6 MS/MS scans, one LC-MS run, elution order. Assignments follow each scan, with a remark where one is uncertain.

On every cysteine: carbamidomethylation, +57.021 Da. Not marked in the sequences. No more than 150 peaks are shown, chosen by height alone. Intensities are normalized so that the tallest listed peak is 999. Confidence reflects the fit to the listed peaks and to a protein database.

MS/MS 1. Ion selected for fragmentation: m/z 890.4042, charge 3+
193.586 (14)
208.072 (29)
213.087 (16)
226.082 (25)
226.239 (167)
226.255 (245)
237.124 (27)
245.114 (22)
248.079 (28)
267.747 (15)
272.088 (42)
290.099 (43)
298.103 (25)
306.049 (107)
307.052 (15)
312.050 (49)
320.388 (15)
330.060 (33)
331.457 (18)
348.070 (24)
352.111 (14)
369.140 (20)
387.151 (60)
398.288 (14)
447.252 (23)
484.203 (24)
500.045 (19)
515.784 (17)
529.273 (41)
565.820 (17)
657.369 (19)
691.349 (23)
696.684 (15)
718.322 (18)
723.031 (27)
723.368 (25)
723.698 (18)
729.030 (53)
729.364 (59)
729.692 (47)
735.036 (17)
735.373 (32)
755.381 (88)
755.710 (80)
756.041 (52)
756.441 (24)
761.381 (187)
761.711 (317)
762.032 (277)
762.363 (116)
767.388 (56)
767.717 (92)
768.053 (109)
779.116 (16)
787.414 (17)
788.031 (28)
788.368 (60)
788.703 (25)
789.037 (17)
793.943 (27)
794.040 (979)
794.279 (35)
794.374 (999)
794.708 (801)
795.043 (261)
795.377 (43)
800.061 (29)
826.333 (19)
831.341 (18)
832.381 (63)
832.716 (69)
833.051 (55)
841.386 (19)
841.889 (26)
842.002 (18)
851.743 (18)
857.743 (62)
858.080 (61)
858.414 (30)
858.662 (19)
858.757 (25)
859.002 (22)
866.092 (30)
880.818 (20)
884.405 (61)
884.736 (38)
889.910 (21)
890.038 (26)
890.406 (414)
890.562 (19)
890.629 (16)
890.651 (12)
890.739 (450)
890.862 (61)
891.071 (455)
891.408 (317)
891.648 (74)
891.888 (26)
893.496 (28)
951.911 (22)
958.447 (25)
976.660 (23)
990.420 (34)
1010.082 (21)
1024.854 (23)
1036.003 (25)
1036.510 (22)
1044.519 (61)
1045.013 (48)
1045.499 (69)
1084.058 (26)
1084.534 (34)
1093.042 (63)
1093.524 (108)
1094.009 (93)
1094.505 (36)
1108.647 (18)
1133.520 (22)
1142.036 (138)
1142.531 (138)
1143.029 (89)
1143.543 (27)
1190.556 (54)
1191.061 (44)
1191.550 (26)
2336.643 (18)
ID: SSDPPPS(+79.97)SSSSSSGNVVHHVKPAGER
Probability: 0.30
Also possible: SSDPPPSS(+79.97)SSSSSGNVVHHVKPAGER [0.15]; SSDPPPSSSSS(+79.97)SSGNVVHHVKPAGER [0.15]; SSDPPPSSS(+79.97)SSSSGNVVHHVKPAGER [0.15]
These differ only in where the modification sits.
What each peak is, assuming the first: 272.088 = b3-18; 290.099 = b3; 369.140 = b4-18; 387.151 = b4; 447.252 = y8^2+; 484.203 = b5; 515.784 = y9^2+; 529.273 = y5; 657.369 = y6; 756.441 = y7; 787.414 = y15^2+; 794.040 = y23^3+; 794.374 = y23^3+ isotope; 794.708 = y23^3+ 2nd isotope; 795.043 = y23^3+ 3rd isotope; 832.381 = y24^3+; 832.716 = y24^3+ isotope; 833.051 = y24^3+ 2nd isotope; 857.743 = p-98^3+; 858.080 = p-98^3+ isotope; 858.414 = p-98^3+ 2nd isotope; 884.405 = p-18^3+; 884.736 = p-18^3+ isotope; 890.406 = p^3+; 893.496 = y8; 1044.519 = y21-98^2+; 1045.013 = y21-98^2+ isotope; 1093.042 = y22-98^2+; 1133.520 = y22-17^2+; 1142.036 = y22^2+; 1142.531 = y22^2+ isotope; 1143.029 = y22^2+ 2nd isotope; 1190.556 = y23^2+; 1191.061 = y23^2+ isotope

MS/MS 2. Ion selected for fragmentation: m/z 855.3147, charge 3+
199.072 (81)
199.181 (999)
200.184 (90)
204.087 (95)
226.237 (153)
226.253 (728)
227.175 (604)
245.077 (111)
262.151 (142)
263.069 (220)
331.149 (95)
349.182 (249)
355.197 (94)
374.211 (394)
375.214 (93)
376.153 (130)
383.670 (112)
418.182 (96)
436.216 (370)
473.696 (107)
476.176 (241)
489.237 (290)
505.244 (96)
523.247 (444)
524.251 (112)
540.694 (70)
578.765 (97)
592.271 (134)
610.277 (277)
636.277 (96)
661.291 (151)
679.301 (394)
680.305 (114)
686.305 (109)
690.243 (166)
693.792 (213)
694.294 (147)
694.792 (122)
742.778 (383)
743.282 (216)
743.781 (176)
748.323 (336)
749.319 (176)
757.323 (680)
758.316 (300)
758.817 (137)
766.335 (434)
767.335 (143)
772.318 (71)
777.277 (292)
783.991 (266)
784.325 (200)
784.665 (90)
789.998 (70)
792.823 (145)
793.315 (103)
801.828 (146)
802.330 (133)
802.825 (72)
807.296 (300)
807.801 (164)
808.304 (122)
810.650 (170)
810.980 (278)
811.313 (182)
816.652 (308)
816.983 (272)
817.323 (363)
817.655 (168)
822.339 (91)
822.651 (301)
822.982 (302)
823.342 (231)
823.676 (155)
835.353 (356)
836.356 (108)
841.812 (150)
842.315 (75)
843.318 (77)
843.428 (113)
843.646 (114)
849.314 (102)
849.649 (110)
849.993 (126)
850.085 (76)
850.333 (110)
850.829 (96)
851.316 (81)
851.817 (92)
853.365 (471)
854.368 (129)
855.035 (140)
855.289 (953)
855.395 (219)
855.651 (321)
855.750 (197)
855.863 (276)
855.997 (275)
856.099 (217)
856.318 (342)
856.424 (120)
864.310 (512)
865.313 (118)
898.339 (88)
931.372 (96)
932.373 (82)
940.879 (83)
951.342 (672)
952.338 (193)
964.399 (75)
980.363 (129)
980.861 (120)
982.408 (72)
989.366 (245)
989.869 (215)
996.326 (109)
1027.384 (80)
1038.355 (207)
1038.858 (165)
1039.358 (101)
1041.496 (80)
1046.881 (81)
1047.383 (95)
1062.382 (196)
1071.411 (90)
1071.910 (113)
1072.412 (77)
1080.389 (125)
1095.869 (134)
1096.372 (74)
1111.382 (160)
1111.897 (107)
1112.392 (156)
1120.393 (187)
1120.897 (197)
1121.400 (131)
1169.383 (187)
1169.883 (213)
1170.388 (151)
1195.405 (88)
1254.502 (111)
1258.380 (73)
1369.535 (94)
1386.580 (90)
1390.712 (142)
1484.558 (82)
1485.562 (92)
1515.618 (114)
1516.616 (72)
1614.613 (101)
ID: IIM(+15.99)DPEKS(+79.97)EDDDESSSS(+79.97)SSSSR
Probability: 0.70
Also possible: IIM(+15.99)DPEKS(+79.97)EDDDESSS(+79.97)SSSSSR [0.15]; IIM(+15.99)DPEKS(+79.97)EDDDESSSSS(+79.97)SSSR [0.10]
These differ only in where the modification sits.
What each peak is, assuming the first: 199.181 = a2; 200.184 = a2 isotope; 227.175 = b2; 245.077 = int(ED); 262.151 = y2; 263.069 = int(M(+15.99)D); 349.182 = y3; 355.197 = int(PEK); 374.211 = b3; 375.214 = b3 isotope; 376.153 = int(IM(+15.99)D); 383.670 = y8-98^2+; 436.216 = y4; 476.176 = y9^2+; 489.237 = b4; 505.244 = y5-18; 523.247 = y5; 524.251 = y5 isotope; 540.694 = y10^2+; 578.765 = b10-98^2+; 592.271 = y6-98; 636.277 = b11-98^2+; 679.301 = y7-98; 680.305 = y7-98 isotope; 690.243 = y6; 693.792 = b12-98^2+; 694.294 = b12-98^2+ isotope; 694.792 = b12-98^2+ 2nd isotope; 742.778 = b12^2+; 743.282 = b12^2+ isotope; 743.781 = b12^2+ 2nd isotope; 758.316 = b13-98^2+; 758.817 = b13-98^2+ isotope; 766.335 = y8-98; 767.335 = y8-98 isotope; 777.277 = y7; 801.828 = b14-98^2+; 802.330 = b14-98^2+ isotope; 802.825 = b14-98^2+ 2nd isotope; 807.296 = b13^2+; 807.801 = b13^2+ isotope; 808.304 = b13^2+ 2nd isotope; 822.651 = p-98^3+; 822.982 = p-98^3+ isotope; 841.812 = b14-18^2+; 842.315 = b14-18^2+ isotope; 843.428 = b7; 849.314 = p-18^3+; 849.649 = p-18^3+ isotope; 853.365 = y9-98; 854.368 = y9-98 isotope; 864.310 = y8; 865.313 = y8 isotope; 951.342 = y9; 952.338 = y9 isotope; 982.408 = y10-98; 989.366 = y18-98^2+; 989.869 = y18-98^2+ isotope; 1038.355 = y18^2+; 1038.858 = y18^2+ isotope; 1039.358 = y18^2+ 2nd isotope; 1041.496 = b9-98; 1046.881 = y19-98^2+; 1047.383 = y19-98^2+ isotope; 1062.382 = y10-18; 1080.389 = y10; 1095.869 = y19^2+; 1096.372 = y19^2+ isotope; 1120.393 = y20-98^2+; 1120.897 = y20-98^2+ isotope; 1121.400 = y20-98^2+ 2nd isotope; 1169.383 = y20^2+; 1169.883 = y20^2+ isotope; 1170.388 = y20^2+ 2nd isotope; 1195.405 = y11; 1254.502 = b10; 1369.535 = b11; 1386.580 = b12-98; 1484.558 = b12; 1485.562 = b12 isotope; 1515.618 = b13-98; 1516.616 = b13-98 isotope

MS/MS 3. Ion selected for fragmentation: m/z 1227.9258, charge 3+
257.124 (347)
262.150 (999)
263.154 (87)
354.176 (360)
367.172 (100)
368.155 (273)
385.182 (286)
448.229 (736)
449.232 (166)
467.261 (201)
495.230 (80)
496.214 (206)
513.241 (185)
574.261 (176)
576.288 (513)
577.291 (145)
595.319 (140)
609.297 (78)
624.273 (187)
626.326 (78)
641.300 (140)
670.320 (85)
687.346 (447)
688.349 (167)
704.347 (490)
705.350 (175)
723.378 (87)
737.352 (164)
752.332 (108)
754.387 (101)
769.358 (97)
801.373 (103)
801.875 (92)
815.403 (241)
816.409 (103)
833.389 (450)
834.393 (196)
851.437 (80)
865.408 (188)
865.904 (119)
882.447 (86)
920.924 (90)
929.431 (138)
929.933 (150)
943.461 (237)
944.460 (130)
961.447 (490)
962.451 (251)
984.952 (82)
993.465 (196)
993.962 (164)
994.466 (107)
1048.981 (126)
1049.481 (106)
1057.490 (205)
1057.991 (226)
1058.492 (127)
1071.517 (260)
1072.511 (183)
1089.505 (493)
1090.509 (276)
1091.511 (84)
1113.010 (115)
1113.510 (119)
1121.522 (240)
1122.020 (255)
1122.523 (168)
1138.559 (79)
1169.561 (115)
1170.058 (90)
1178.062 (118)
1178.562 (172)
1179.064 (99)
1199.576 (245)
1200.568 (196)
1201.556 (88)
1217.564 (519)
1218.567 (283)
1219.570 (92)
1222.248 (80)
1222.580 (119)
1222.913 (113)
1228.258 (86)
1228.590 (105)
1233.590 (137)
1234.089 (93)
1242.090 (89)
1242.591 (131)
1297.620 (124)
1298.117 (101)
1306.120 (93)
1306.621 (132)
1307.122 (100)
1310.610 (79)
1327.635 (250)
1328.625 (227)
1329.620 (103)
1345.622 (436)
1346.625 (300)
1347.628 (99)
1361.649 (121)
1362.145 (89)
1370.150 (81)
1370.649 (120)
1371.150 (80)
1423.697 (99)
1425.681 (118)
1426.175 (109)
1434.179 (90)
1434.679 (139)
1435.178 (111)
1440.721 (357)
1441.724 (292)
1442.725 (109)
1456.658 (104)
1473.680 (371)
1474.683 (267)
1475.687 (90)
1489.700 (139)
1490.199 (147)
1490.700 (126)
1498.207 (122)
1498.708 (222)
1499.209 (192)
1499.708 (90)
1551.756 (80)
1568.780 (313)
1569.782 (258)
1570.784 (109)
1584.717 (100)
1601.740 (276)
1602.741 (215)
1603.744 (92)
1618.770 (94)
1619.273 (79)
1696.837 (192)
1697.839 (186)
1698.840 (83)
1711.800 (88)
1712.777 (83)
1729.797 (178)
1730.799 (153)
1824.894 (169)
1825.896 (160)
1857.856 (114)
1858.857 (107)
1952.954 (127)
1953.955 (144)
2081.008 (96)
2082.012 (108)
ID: GYPQQIQQQQQLQQQQQQQQQQQEQQWSR
Probability: 0.99
Precursor error: +3.5 ppm
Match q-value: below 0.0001
What each peak is: 257.124 = int(QQ); 262.150 = y2; 263.154 = y2 isotope; 354.176 = int(PQQ); 385.182 = int(QQQ); 448.229 = y3; 449.232 = y3 isotope; 467.261 = int(PQQI); 513.241 = int(QQQQ); 574.261 = b5; 576.288 = y4; 577.291 = y4 isotope; 595.319 = int(PQQIQ); 670.320 = b6-17; 687.346 = b6; 688.349 = b6 isotope; 704.347 = y5; 705.350 = y5 isotope; 723.378 = int(PQQIQQ); 801.373 = y12^2+; 801.875 = y12^2+ isotope; 815.403 = b7; 816.409 = b7 isotope; 833.389 = y6; 834.393 = y6 isotope; 865.408 = y13^2+; 865.904 = y13^2+ isotope; 920.924 = y14-17^2+; 929.431 = y14^2+; 929.933 = y14^2+ isotope; 943.461 = b8; 944.460 = b8 isotope; 961.447 = y7; 962.451 = y7 isotope; 984.952 = y15-17^2+; 993.465 = y15^2+; 993.962 = y15^2+ isotope; 994.466 = y15^2+ 2nd isotope; 1048.981 = y16-17^2+; 1049.481 = y16-17^2+ isotope; 1057.490 = y16^2+; 1057.991 = y16^2+ isotope; 1058.492 = y16^2+ 2nd isotope; 1071.517 = b9; 1072.511 = b9 isotope; 1089.505 = y8; 1090.509 = y8 isotope; 1091.511 = y8 2nd isotope; 1113.010 = y17-17^2+; 1113.510 = y17-17^2+ isotope; 1121.522 = y17^2+; 1122.020 = y17^2+ isotope; 1122.523 = y17^2+ 2nd isotope; 1178.062 = y18^2+; 1178.562 = y18^2+ isotope; 1179.064 = y18^2+ 2nd isotope; 1199.576 = b10; 1217.564 = y9; 1218.567 = y9 isotope; 1219.570 = y9 2nd isotope; 1222.248 = p-17^3+; 1222.580 = p-17^3+ isotope; 1222.913 = p-17^3+ 2nd isotope; 1242.090 = y19^2+; 1242.591 = y19^2+ isotope; 1306.120 = y20^2+; 1306.621 = y20^2+ isotope; 1307.122 = y20^2+ 2nd isotope; 1310.610 = b11-17; 1327.635 = b11; 1345.622 = y10; 1346.625 = y10 isotope; 1347.628 = y10 2nd isotope; 1370.150 = y21^2+; 1370.649 = y21^2+ isotope; 1371.150 = y21^2+ 2nd isotope; 1423.697 = b12-17; 1434.179 = y22^2+; 1434.679 = y22^2+ isotope; 1435.178 = y22^2+ 2nd isotope; 1440.721 = b12; 1441.724 = b12 isotope; 1442.725 = b12 2nd isotope; 1456.658 = y11-17; 1473.680 = y11; 1474.683 = y11 isotope; 1475.687 = y11 2nd isotope; 1489.700 = y23-17^2+; 1490.199 = y23-17^2+ isotope; 1490.700 = y23-17^2+ 2nd isotope; 1498.207 = y23^2+; 1498.708 = y23^2+ isotope; 1499.209 = y23^2+ 2nd isotope; 1499.708 = y23^2+ 3rd isotope; 1551.756 = b13-17; 1568.780 = b13; 1569.782 = b13 isotope; 1570.784 = b13 2nd isotope; 1584.717 = y12-17; 1601.740 = y12; 1602.741 = y12 isotope; 1603.744 = y12 2nd isotope; 1618.770 = y25^2+; 1619.273 = y25^2+ isotope; 1696.837 = b14; 1697.839 = b14 isotope; 1698.840 = b14 2nd isotope; 1712.777 = y13-17; 1729.797 = y13; 1730.799 = y13 isotope; 1824.894 = b15; 1825.896 = b15 isotope; 1857.856 = y14; 1858.857 = y14 isotope; 1952.954 = b16; 1953.955 = b16 isotope; 2081.008 = b17; 2082.012 = b17 isotope

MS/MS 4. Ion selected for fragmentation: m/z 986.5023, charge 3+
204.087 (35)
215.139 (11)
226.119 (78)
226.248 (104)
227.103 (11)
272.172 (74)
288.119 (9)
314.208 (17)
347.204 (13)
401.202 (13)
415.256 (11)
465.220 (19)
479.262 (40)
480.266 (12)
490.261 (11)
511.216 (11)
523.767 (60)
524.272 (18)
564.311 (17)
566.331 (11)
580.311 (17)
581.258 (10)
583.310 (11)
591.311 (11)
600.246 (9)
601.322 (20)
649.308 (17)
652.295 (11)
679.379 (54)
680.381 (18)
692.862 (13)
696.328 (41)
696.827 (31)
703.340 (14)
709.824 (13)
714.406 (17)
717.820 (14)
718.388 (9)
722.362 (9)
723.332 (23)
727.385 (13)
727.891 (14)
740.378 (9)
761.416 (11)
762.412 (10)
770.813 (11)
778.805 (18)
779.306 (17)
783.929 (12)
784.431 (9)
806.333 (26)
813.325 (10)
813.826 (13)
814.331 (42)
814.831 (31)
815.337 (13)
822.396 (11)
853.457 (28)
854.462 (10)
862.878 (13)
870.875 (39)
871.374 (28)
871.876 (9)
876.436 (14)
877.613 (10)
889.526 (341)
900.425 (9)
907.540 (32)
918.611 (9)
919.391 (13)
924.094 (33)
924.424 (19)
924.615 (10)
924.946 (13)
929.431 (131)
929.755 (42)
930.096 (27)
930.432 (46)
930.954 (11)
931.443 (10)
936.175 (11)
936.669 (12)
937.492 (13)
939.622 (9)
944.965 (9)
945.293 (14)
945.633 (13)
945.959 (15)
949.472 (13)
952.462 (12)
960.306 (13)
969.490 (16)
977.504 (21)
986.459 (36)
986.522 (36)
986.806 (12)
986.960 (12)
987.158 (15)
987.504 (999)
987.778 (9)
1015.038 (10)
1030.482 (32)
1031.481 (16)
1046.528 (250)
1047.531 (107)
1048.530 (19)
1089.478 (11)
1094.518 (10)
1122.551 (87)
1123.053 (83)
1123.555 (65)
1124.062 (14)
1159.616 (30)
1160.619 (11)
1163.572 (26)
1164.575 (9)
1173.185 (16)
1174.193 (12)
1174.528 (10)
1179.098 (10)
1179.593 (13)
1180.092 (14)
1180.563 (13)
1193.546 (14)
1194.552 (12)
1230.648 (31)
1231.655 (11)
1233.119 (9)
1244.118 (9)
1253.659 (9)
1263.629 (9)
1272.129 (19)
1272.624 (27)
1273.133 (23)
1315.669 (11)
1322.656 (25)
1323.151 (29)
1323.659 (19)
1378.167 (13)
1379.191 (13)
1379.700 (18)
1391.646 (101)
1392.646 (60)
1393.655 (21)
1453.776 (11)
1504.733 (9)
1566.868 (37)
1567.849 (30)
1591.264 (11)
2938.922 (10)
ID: SIITGELPAGWEKALPTYTPESPGDATR
Probability: 0.90
Precursor error: +1.1 ppm
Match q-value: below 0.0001
What each peak is: 226.119 = int(PAG); 288.119 = int(TGE); 314.208 = b3; 347.204 = y3; 401.202 = int(ITGE); 415.256 = b4; 465.220 = y9^2+; 583.310 = b6-18; 601.322 = b6; 696.328 = y13^2+; 696.827 = y13^2+ isotope; 703.340 = y7; 714.406 = b7; 718.388 = b14-18^2+; 727.385 = b14^2+; 727.891 = b14^2+ isotope; 783.929 = b15^2+; 784.431 = b15^2+ isotope; 929.431 = y9; 930.432 = y9 isotope; 931.443 = y9 2nd isotope; 1015.038 = b19^2+; 1030.482 = y10; 1031.481 = y10 isotope; 1122.551 = y21^2+; 1123.053 = y21^2+ isotope; 1123.555 = y21^2+ 2nd isotope; 1124.062 = y21^2+ 3rd isotope; 1179.098 = y22^2+; 1179.593 = y22^2+ isotope; 1180.092 = y22^2+ 2nd isotope; 1193.546 = y11; 1194.552 = y11 isotope; 1272.129 = y24^2+; 1272.624 = y24^2+ isotope; 1273.133 = y24^2+ 2nd isotope; 1322.656 = y25^2+; 1323.151 = y25^2+ isotope; 1323.659 = y25^2+ 2nd isotope; 1379.191 = y26^2+; 1379.700 = y26^2+ isotope; 1391.646 = y13; 1392.646 = y13 isotope; 1393.655 = y13 2nd isotope; 1453.776 = b14; 1504.733 = y14; 1566.868 = b15

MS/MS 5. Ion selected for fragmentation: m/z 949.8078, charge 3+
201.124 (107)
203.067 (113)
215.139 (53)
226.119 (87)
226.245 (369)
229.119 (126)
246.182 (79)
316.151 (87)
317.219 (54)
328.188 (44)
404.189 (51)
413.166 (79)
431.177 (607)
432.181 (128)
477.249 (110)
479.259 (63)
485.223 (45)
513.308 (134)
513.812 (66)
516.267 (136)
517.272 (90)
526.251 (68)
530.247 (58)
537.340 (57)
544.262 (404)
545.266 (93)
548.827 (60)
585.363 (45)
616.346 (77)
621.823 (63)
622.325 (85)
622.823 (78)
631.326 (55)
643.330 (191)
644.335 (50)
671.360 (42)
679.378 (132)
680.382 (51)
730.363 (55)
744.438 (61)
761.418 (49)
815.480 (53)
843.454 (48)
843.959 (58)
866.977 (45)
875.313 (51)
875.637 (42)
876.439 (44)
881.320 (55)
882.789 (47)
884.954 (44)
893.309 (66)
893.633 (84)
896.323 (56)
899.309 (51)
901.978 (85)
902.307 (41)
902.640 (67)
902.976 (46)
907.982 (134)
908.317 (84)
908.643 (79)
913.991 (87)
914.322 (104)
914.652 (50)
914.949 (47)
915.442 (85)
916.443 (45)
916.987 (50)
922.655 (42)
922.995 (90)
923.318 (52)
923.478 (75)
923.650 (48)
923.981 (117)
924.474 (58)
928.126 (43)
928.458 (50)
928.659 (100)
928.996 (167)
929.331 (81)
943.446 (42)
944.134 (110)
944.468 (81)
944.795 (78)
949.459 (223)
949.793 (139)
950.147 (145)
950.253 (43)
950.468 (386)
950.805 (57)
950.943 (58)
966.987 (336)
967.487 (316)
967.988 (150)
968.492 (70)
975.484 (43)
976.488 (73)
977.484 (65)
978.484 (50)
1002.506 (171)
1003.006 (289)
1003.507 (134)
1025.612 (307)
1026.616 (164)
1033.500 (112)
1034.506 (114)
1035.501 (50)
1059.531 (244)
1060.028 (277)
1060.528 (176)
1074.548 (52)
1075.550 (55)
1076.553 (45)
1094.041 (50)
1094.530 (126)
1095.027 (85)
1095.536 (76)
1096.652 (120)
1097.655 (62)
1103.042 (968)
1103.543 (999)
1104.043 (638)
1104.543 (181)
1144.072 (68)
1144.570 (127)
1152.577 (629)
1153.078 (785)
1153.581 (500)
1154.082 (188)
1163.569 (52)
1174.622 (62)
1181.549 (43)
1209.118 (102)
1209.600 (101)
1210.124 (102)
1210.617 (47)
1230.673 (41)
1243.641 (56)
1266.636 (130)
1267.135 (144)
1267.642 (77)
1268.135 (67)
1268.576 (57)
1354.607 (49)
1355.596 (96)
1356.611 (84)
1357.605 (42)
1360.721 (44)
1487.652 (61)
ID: SDLDIVSNASCTTNCLAPLAKVINDR
Probability: 0.99
Precursor error: +4.0 ppm
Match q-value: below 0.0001
What each peak is: 201.124 = int(DL-28); 203.067 = b2; 229.119 = int(DL); 316.151 = b3; 328.188 = int(DIV); 404.189 = y3; 413.166 = b4-18; 431.177 = b4; 432.181 = b4 isotope; 513.308 = y9^2+; 513.812 = y9^2+ isotope; 516.267 = a5; 517.272 = a5 isotope; 526.251 = b5-18; 544.262 = b5; 545.266 = b5 isotope; 548.827 = y10^2+; 616.346 = y5; 643.330 = b6; 644.335 = b6 isotope; 730.363 = b7; 744.438 = y6; 815.480 = y7; 843.454 = y15^2+; 843.959 = y15^2+ isotope; 914.949 = y16-17^2+; 915.442 = b9; 916.443 = b9 isotope; 923.478 = y16^2+; 923.981 = y16^2+ isotope; 944.134 = p-17^3+; 944.468 = p-17^3+ isotope; 944.795 = p-17^3+ 2nd isotope; 966.987 = y17^2+; 967.487 = y17^2+ isotope; 967.988 = y17^2+ 2nd isotope; 968.492 = y17^2+ 3rd isotope; 1002.506 = y18^2+; 1003.006 = y18^2+ isotope; 1003.507 = y18^2+ 2nd isotope; 1025.612 = y9; 1026.616 = y9 isotope; 1059.531 = y19^2+; 1060.028 = y19^2+ isotope; 1060.528 = y19^2+ 2nd isotope; 1094.041 = y20-18^2+; 1094.530 = y20-17^2+; 1095.027 = y20-17^2+ isotope; 1095.536 = y20-17^2+ 2nd isotope; 1096.652 = y10; 1097.655 = y10 isotope; 1103.042 = y20^2+; 1103.543 = y20^2+ isotope; 1104.043 = y20^2+ 2nd isotope; 1104.543 = y20^2+ 3rd isotope; 1144.072 = y21-17^2+; 1144.570 = y21-17^2+ isotope; 1152.577 = y21^2+; 1153.078 = y21^2+ isotope; 1153.581 = y21^2+ 2nd isotope; 1154.082 = y21^2+ 3rd isotope; 1209.118 = y22^2+; 1266.636 = y23^2+; 1267.135 = y23^2+ isotope; 1267.642 = y23^2+ 2nd isotope; 1268.135 = y23^2+ 3rd isotope
Likely co-fragmented peptide: LGFDEGKDIVVSVMSSM(+15.99)GEEQICAVK, charge 3, m/z 948.79; its peaks: 246.182 = y2; 317.219 = y3; 477.249 = y4; 975.484 = b9; 1033.500 = y9; 1074.548 = b10; 1354.607 = y12

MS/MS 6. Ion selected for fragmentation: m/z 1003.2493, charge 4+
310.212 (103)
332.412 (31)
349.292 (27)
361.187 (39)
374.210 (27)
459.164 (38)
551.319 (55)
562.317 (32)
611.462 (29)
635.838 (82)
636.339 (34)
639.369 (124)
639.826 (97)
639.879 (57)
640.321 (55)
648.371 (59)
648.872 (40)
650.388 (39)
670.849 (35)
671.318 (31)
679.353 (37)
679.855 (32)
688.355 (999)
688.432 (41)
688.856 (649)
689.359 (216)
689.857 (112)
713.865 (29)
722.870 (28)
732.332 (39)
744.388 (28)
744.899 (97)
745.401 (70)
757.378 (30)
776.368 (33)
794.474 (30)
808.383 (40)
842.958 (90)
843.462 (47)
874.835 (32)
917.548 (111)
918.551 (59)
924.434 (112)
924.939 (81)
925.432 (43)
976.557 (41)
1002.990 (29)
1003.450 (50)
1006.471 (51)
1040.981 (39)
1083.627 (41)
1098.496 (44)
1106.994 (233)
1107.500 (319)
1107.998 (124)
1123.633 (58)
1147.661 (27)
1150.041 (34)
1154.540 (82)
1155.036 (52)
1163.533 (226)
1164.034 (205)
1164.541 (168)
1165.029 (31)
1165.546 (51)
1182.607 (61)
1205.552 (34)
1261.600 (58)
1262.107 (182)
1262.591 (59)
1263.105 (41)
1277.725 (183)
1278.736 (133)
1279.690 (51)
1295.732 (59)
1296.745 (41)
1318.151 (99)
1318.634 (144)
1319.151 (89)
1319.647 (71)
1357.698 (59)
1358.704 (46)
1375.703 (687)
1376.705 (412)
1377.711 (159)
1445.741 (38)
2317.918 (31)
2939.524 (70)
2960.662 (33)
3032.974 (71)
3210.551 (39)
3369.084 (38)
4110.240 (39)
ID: KPPPPPPPPAFM(+15.99)SSSGGSDYSDLPVLPPPS(+79.97)PGLVLGFSK
Probability: 0.90
Precursor error: +1.4 ppm
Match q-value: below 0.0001
What each peak is: 310.212 = int(LPV); 459.164 = int(PPPS(+79.97)); 551.319 = y5; 562.317 = b11^2+; 635.838 = b12^2+; 636.339 = b12^2+ isotope; 639.369 = y13-98^2+; 639.826 = y12^2+; 650.388 = y6; 679.353 = b13^2+; 679.855 = b13^2+ isotope; 688.355 = y13^2+; 688.856 = y13^2+ isotope; 689.359 = y13^2+ 2nd isotope; 689.857 = y13^2+ 3rd isotope; 713.865 = b14-18^2+; 722.870 = b14^2+; 744.899 = y14^2+; 745.401 = y14^2+ isotope; 757.378 = b15-18^2+; 842.958 = y16^2+; 843.462 = y16^2+ isotope; 917.548 = y9; 918.551 = y9 isotope; 924.434 = b19^2+; 924.939 = b19^2+ isotope; 976.557 = b10; 1040.981 = b21-17^2+; 1083.627 = y11-98; 1098.496 = b22-17^2+; 1106.994 = b22^2+; 1107.500 = b22^2+ isotope; 1107.998 = b22^2+ 2nd isotope; 1123.633 = b11; 1154.540 = b23-18^2+; 1155.036 = b23-18^2+ isotope; 1163.533 = b23^2+; 1164.034 = b23^2+ isotope; 1164.541 = b23^2+ 2nd isotope; 1261.600 = b25^2+; 1277.725 = y13-98; 1278.736 = y13-98 isotope; 1318.151 = b26^2+; 1318.634 = y26-17^2+; 1357.698 = b13; 1358.704 = b13 isotope; 1375.703 = y13; 1376.705 = y13 isotope; 1377.711 = y13 2nd isotope

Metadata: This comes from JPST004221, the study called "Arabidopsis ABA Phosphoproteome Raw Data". Organism(s): Arabidopsis thaliana. Experimental condition: strain: Col-0; genotype: wild type; material: shoot; treatment: abscisic acid (ABA); dose: 50 µM; time: 90 min; extract: phosphopeptide enrichment (HAMMOC). For digestion, trypsin was used. Fragmentation by HCD; spectra measured on Q Exactive.